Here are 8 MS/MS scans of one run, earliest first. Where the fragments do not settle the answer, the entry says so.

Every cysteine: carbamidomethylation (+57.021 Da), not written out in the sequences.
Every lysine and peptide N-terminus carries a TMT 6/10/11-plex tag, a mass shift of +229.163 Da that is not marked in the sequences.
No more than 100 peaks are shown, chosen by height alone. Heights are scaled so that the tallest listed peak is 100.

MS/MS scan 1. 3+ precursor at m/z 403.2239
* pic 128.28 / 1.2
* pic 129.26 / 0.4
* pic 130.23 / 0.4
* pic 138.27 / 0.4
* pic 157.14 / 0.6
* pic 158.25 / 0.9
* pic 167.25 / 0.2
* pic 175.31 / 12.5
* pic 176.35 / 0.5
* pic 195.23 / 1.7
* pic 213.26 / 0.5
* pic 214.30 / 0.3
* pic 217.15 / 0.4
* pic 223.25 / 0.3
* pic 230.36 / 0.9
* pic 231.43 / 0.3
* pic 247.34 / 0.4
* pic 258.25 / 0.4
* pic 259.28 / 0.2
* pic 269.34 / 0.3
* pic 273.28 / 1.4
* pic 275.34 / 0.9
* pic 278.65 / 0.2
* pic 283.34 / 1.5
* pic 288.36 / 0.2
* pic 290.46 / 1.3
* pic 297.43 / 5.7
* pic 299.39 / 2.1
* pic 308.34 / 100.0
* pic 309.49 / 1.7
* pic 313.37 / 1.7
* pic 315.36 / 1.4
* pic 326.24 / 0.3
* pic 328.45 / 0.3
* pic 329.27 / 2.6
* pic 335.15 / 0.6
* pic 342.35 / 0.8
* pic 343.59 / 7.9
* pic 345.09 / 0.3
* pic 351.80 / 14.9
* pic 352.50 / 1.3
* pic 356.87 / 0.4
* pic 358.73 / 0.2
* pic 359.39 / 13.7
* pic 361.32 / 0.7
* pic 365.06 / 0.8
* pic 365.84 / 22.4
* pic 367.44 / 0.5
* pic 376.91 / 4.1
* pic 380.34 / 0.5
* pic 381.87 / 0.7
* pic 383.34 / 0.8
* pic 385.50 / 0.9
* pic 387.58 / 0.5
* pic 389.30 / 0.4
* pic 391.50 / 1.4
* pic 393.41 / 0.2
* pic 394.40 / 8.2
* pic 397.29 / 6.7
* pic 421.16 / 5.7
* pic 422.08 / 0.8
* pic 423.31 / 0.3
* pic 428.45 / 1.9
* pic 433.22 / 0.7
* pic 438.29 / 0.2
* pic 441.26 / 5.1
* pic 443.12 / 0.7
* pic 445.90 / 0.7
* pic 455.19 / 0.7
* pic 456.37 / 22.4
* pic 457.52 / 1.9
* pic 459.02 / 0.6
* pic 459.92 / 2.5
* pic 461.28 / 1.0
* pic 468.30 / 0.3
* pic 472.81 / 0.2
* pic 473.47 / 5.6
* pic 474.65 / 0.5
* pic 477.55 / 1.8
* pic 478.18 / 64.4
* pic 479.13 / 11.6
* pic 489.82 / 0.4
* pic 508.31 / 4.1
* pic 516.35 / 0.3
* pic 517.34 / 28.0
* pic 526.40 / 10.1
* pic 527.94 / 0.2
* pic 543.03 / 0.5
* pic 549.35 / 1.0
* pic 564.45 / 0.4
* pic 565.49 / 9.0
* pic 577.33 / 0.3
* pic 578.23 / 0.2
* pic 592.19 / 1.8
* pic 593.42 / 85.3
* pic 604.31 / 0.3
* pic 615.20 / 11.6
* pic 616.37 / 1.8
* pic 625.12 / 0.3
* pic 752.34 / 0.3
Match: LIHHGMDR
Match probability: 0.99
Competing matches: none close
Ions assigned: 175.31 y1; 297.43 b3^2+; 299.39 y5-H2O^2+; 308.34 y5^2+; 365.84 b4^2+; 376.91 y6^2+; 394.40 b5^2+; 397.29 precursor-H2O^3+; 421.16 y3; 422.08 y3 13C; 456.37 b2; 457.52 b2 13C; 459.92 b6^2+; 478.18 y4; 479.13 y4 13C; 508.31 b7-H2O^2+; 517.34 b7^2+; 565.49 a3; 593.42 b3; 615.20 y5; 616.37 y5 13C

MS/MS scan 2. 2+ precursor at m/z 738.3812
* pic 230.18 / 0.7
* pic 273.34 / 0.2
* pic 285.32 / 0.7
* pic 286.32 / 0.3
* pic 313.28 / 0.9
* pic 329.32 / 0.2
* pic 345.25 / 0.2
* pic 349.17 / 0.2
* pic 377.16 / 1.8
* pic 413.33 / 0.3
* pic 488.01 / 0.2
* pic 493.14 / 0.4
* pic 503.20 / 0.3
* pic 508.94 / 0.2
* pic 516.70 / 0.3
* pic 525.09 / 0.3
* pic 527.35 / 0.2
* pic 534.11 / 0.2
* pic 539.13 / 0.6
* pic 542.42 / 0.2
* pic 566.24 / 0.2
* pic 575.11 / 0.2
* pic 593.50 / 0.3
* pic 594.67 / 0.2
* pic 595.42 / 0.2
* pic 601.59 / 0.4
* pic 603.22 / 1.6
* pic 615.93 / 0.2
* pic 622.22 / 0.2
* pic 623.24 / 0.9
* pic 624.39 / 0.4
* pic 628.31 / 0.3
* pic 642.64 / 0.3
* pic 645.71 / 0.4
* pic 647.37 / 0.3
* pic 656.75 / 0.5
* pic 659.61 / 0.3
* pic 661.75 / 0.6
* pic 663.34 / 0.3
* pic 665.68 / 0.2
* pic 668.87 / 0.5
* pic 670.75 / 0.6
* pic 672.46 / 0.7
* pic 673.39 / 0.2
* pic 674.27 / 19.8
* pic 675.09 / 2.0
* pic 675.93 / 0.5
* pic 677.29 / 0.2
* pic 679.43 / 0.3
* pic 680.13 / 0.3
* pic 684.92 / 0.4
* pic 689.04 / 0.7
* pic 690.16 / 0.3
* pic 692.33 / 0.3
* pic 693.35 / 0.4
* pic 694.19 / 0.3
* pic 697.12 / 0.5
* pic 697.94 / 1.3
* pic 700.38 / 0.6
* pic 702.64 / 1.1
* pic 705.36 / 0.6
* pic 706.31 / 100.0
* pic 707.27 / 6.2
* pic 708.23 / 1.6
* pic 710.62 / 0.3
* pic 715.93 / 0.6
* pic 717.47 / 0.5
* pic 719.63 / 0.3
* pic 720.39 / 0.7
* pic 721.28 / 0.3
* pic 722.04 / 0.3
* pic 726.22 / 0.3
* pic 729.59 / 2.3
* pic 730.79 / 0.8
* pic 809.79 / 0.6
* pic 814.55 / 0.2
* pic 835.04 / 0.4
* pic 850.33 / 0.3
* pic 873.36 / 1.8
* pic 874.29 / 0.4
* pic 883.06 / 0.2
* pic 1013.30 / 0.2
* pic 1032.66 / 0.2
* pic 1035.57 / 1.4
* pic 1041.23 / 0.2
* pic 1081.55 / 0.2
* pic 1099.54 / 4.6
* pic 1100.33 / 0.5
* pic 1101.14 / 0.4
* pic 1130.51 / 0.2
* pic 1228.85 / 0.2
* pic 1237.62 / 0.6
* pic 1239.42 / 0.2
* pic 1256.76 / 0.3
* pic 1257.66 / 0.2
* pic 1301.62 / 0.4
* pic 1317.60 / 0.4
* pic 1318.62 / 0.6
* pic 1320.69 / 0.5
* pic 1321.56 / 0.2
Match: M[Oxidation]PEPNAM[Oxidation]VAVR
Match probability: 0.60
Competing matches: something unlisted (prob. 0.40)
Ions assigned: 729.59 precursor-H2O^2+; 1099.54 y10

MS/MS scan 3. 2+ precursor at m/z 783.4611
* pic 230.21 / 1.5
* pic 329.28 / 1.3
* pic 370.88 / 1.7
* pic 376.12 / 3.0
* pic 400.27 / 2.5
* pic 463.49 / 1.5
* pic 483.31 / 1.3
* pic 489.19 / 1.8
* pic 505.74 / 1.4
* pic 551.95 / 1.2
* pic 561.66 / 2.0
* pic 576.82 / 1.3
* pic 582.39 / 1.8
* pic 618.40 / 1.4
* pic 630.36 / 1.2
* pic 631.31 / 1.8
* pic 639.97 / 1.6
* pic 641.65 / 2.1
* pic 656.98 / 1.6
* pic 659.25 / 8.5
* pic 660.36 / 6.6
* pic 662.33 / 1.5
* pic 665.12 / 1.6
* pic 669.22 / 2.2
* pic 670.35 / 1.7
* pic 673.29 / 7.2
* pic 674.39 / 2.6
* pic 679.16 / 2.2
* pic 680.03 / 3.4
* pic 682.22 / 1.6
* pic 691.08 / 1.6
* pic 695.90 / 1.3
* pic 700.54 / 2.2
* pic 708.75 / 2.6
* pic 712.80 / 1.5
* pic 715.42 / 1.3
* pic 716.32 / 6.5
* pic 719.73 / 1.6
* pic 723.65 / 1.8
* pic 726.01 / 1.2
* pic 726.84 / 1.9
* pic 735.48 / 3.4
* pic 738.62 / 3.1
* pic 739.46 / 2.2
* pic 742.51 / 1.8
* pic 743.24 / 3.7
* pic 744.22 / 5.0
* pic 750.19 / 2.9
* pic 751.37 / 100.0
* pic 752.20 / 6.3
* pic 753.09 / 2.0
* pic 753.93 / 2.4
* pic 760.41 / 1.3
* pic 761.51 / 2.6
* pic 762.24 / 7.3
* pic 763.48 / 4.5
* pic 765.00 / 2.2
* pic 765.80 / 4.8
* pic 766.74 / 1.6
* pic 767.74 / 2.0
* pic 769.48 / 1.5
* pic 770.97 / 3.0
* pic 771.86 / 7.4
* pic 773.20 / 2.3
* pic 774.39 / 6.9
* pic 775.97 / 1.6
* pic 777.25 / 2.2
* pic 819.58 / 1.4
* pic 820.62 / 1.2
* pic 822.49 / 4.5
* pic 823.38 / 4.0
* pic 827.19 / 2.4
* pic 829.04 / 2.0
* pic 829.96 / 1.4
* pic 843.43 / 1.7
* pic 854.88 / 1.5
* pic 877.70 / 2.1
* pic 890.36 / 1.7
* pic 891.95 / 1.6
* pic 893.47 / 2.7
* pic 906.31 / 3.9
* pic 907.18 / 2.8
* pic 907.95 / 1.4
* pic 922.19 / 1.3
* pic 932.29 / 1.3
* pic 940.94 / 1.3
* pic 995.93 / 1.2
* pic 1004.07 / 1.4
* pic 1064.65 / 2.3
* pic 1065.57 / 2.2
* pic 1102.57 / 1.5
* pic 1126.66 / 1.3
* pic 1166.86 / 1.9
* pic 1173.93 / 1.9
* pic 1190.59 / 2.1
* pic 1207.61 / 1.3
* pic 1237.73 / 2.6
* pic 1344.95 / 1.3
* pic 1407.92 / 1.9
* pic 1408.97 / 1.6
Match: VACIIGSM[Oxidation]IK
Match probability: 0.90
Competing matches: none close
Ions assigned: 376.12 y1; 400.27 b2; 673.29 b4; 674.39 b4 13C; 762.24 y5-H2O; 774.39 precursor-H2O^2+; 893.47 y6; 1190.59 b9; 1237.73 y9

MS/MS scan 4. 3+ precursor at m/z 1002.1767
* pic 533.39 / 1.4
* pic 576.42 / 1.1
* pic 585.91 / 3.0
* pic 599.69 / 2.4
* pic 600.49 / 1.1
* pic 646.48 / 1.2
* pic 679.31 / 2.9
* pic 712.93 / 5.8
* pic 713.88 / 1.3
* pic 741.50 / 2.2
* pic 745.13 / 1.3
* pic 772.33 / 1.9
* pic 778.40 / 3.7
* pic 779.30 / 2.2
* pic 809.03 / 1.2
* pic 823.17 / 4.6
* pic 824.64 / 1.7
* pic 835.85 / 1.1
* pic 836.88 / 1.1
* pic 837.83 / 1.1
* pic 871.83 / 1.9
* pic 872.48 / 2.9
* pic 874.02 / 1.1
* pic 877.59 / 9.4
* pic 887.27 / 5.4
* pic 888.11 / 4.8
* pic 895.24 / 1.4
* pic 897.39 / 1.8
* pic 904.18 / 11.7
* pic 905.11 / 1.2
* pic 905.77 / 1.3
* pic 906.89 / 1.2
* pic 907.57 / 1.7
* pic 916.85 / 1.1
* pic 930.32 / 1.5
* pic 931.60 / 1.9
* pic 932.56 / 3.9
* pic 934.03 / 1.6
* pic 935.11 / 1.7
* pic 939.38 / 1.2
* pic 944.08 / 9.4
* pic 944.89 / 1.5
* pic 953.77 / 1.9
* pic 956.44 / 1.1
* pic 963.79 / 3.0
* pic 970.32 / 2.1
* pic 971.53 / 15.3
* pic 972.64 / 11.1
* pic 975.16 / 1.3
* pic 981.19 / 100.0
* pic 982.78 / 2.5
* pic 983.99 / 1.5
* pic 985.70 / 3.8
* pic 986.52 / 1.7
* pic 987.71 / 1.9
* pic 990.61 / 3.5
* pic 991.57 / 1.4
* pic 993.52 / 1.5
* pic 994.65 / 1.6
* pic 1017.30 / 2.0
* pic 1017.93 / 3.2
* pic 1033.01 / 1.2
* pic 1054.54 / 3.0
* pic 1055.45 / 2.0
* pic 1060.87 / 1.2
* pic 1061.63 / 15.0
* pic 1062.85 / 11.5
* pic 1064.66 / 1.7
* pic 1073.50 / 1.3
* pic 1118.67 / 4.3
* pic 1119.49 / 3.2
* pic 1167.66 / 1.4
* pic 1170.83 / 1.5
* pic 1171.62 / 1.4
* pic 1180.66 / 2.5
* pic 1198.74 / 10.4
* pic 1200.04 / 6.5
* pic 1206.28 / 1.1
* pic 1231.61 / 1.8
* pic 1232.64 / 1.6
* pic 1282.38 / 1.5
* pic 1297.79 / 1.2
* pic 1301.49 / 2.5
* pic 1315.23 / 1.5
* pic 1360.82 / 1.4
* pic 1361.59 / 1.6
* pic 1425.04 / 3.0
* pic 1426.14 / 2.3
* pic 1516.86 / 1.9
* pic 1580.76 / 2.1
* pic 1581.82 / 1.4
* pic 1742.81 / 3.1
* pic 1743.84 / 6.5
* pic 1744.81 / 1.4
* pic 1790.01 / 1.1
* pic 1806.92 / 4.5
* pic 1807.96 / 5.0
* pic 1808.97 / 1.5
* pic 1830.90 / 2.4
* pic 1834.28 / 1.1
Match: FGMNVVLAHPEGYELM[Oxidation]PEVIETAGR
Match probability: 0.99
Competing matches: none close
Ions assigned: 679.31 b4; 712.93 b11^2+; 741.50 b12^2+; 778.40 b5; 779.30 b5 13C; 823.17 b13^2+; 877.59 b6; 904.18 y16^2+; 944.08 b15^2+; 971.53 y9; 990.61 b7; 991.57 b7 13C; 1061.63 b8; 1118.67 y10; 1119.49 y10 13C; 1198.74 b9; 1301.49 b21^2+; 1580.76 y14; 1581.82 y14 13C; 1806.92 y16; 1807.96 y16 13C

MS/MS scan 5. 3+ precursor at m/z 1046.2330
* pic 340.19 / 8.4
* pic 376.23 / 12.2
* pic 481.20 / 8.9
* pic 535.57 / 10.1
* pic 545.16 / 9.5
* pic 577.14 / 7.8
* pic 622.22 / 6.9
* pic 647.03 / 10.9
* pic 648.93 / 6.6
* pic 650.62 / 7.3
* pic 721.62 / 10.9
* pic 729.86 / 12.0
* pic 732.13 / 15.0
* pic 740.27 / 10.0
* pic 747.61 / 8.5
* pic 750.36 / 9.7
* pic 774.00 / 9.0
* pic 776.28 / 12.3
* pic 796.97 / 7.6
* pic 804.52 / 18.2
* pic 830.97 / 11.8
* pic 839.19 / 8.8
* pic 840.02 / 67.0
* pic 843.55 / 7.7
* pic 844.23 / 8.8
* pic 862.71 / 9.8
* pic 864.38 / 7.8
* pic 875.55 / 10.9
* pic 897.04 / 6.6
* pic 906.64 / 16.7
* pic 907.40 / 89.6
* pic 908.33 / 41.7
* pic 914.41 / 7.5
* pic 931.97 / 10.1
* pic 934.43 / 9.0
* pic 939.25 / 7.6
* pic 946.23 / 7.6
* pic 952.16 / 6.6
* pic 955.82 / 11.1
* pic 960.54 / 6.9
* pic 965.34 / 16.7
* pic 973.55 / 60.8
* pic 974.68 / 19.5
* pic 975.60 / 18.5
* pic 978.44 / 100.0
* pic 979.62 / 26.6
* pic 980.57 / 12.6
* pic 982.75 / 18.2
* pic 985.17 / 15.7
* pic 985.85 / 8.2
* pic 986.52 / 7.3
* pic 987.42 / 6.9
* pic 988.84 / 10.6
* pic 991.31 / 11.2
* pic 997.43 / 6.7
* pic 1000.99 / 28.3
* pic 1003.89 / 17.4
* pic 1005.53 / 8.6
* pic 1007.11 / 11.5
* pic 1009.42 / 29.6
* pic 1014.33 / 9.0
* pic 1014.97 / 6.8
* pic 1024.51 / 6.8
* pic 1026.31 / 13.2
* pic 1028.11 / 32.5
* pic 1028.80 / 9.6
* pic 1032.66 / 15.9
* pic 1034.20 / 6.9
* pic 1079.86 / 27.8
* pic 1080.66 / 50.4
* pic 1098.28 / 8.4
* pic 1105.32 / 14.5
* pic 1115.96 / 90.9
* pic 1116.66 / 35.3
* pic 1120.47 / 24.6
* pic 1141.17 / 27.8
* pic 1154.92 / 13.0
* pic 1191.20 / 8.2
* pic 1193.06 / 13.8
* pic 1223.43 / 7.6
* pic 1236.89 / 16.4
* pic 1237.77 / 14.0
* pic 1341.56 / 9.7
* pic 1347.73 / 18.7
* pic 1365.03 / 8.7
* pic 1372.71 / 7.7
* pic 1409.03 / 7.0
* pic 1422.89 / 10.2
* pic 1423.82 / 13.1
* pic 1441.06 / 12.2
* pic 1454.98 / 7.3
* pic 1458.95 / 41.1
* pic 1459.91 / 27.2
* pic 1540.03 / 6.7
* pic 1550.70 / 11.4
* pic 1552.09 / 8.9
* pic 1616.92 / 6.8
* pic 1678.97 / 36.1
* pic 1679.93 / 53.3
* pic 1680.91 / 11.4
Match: SFVSVILGGFGEGAGAPAVAAAAPTGEM[Oxidation]K
Match probability: 0.99
Competing matches: none close
Ions assigned: 376.23 y1; 729.86 y13^2+; 776.28 b14^2+; 804.52 b15^2+; 830.97 b16-H2O^2+; 840.02 b16^2+; 907.40 y6; 908.33 y6 13C; 960.54 y7-H2O; 973.55 b19^2+; 978.44 y7; 979.62 y7 13C; 1009.42 b20^2+; 1024.51 y20^2+; 1032.66 b8; 1115.96 b23^2+; 1120.47 y9; 1422.89 b12; 1458.95 y13; 1459.91 y13 13C; 1550.70 b14; 1678.97 b16

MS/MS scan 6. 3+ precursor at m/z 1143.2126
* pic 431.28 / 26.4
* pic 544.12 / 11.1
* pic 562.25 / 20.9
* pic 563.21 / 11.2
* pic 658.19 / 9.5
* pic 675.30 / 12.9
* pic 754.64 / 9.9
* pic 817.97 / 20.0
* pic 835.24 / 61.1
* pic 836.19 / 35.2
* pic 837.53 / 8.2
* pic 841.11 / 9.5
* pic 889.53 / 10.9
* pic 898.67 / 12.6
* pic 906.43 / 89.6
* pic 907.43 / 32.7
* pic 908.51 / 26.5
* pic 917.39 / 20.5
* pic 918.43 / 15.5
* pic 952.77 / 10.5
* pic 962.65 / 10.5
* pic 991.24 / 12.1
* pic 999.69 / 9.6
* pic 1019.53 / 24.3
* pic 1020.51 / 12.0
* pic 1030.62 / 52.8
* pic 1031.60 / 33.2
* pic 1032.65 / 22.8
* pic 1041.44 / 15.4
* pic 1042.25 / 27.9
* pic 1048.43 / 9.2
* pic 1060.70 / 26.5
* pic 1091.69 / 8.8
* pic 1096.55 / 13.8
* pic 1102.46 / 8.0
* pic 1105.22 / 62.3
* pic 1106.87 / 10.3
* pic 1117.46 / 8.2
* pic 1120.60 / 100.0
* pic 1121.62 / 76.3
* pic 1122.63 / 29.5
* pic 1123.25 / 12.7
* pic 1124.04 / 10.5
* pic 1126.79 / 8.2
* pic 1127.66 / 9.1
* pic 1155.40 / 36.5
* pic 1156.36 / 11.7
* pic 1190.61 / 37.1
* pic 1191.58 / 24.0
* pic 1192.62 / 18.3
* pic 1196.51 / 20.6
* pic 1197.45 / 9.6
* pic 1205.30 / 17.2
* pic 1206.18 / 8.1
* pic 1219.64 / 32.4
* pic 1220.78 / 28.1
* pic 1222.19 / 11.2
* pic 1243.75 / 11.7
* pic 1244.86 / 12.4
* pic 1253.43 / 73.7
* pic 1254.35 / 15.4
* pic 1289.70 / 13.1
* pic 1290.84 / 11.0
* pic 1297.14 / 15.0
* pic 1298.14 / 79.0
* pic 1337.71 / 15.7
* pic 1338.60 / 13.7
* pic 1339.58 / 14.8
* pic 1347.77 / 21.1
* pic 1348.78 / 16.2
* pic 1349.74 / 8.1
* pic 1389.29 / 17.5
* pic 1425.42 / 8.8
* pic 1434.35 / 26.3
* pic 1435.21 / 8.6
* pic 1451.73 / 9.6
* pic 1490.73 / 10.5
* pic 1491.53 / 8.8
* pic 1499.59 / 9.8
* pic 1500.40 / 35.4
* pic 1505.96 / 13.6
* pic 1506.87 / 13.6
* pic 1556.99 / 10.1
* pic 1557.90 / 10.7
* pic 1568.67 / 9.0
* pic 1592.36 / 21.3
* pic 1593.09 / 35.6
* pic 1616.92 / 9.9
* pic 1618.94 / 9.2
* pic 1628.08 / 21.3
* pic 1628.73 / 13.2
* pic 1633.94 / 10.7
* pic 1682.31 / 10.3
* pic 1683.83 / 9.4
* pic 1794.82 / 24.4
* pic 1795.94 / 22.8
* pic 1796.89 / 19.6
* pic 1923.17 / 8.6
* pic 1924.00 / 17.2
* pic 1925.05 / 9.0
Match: WQNQMLCFNDDIQGTGAVTLACLMNAAR
Match probability: 0.99
Competing matches: none close
Ions assigned: 431.28 y4; 562.25 y5; 675.30 y6; 835.24 y7; 836.19 y7 13C; 906.43 y8; 907.43 y8 13C; 917.39 b5; 918.43 b5 13C; 1019.53 y9; 1020.51 y9 13C; 1030.62 b6; 1031.60 b6 13C; 1041.44 b15^2+; 1060.70 b16-H2O^2+; 1102.46 y10-H2O; 1105.22 b17^2+; 1120.60 y10; 1121.62 y10 13C; 1190.61 b7; 1191.58 b7 13C; 1205.30 b19^2+; 1219.64 y11; 1220.78 y11 13C; 1297.14 b21^2+; 1337.71 b8; 1338.60 b8 13C; 1347.77 y13; 1348.78 y13 13C; 1451.73 b9; 1506.87 y27^2+; 1633.94 y16; 1794.82 b12; 1795.94 b12 13C

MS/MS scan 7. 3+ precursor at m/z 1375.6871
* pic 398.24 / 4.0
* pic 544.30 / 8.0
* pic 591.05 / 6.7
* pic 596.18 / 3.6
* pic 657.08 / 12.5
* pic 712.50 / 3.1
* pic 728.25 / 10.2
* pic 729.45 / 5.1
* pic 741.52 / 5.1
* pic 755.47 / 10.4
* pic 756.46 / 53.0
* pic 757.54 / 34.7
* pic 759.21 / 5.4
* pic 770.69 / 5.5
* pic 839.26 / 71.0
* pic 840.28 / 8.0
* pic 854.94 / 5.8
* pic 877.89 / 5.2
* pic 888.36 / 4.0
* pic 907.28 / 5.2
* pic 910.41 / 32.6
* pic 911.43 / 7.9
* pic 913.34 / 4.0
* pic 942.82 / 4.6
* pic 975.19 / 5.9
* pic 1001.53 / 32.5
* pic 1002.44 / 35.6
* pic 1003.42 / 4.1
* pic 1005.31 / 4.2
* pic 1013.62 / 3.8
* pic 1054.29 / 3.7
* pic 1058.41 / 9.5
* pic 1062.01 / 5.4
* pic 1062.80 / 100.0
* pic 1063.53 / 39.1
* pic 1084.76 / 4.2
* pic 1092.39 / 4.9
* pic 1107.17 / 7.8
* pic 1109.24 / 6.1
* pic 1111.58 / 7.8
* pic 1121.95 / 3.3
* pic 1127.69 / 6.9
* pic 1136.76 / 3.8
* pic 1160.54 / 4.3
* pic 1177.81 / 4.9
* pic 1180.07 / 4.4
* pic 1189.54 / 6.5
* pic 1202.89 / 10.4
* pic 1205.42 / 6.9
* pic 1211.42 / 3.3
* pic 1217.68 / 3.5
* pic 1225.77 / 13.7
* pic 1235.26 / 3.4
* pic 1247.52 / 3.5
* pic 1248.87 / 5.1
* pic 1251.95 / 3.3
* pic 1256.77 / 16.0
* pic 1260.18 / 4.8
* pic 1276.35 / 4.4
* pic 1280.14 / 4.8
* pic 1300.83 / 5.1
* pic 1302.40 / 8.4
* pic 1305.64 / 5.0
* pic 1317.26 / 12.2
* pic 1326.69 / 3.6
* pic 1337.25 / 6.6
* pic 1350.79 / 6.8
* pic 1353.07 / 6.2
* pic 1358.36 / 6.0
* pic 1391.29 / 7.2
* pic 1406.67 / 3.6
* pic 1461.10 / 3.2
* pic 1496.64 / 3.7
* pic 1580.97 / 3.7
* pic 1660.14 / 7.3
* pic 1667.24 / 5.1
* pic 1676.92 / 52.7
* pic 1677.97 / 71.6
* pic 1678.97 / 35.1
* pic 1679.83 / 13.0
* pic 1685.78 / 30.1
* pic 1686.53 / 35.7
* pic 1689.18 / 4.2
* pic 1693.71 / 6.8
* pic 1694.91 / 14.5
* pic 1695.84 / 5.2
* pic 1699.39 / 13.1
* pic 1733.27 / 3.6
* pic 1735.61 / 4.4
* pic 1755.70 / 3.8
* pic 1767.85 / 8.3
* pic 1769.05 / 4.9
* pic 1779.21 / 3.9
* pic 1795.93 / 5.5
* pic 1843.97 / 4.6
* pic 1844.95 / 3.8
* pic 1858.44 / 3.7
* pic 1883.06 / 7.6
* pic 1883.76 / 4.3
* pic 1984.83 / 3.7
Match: EGQLVPGPQDDPWYAQLPEVPPFFFMPGGGAGIEPR
Match probability: 0.90
Competing matches: none close
Ions assigned: 544.30 b3; 657.08 b4; 756.46 y8 or b5; 839.26 y16^2+; 910.41 y10 or b7; 1001.53 y19^2+; 1058.41 y20^2+; 1062.80 b17^2+; 1676.92 y16; 1685.78 y31^2+ or b28^2+; 1883.06 b15

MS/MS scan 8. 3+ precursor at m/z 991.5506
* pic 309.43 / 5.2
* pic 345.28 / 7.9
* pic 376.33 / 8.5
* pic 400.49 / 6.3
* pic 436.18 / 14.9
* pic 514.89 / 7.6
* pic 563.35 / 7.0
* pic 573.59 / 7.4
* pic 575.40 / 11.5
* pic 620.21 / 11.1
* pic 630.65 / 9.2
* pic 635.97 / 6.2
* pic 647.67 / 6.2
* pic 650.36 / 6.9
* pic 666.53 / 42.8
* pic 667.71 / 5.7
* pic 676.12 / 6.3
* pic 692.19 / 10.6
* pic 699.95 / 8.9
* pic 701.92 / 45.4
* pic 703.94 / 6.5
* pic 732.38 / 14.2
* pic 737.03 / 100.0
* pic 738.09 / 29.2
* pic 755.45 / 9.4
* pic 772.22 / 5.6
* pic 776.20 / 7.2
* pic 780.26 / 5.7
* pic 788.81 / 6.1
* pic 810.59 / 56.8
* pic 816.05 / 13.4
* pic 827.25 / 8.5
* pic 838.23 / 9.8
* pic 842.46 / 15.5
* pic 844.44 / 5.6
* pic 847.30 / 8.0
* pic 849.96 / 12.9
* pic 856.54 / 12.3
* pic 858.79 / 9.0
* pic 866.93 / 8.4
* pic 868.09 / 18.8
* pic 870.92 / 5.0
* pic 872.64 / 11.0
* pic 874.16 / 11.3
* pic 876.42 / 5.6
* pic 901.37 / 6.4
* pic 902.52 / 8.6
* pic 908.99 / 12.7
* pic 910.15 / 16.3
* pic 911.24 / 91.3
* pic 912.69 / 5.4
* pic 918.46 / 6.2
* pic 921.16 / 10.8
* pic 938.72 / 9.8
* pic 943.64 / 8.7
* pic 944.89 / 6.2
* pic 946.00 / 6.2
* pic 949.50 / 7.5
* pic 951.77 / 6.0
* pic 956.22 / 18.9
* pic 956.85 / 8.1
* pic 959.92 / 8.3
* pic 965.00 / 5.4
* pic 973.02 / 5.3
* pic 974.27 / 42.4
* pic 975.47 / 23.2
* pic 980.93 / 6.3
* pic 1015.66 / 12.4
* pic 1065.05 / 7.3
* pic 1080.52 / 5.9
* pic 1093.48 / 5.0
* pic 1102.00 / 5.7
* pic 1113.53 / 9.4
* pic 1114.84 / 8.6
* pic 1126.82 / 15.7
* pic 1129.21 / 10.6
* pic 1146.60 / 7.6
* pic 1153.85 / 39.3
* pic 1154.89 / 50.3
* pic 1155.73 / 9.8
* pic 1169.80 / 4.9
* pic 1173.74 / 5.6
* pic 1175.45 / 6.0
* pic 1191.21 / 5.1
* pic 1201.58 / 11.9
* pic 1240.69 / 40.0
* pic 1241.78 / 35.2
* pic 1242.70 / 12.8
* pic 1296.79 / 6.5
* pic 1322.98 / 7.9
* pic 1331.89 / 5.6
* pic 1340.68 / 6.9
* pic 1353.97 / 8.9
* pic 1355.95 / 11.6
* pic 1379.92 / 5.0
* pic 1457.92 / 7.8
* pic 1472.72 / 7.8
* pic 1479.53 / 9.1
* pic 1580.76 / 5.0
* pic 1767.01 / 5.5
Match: ESLNLMGDGLAAAFLSPLSPLALSSLR
Match probability: 0.90
Competing matches: none close
Ions assigned: 575.40 y5; 737.03 b13^2+; 810.59 b14^2+; 856.54 y8; 866.93 b15^2+; 943.64 y9; 974.27 b7; 1015.66 b18^2+; 1146.60 b9; 1153.85 y11; 1240.69 y12; 1241.78 y12 13C; 1353.97 y13; 1472.72 b13

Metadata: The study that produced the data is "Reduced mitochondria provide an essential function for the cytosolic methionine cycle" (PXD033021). This one is from Paratrimastix pyriformis. Sample conditions: material: cells; tmt channels: differential centrifugation subcellular fractions (LOPIT). Digestion of the proteins employed trypsin. Spectra were recorded on Orbitrap Fusion using CID fragmentation. Expect fragment mass errors of up to 0.5 m/z.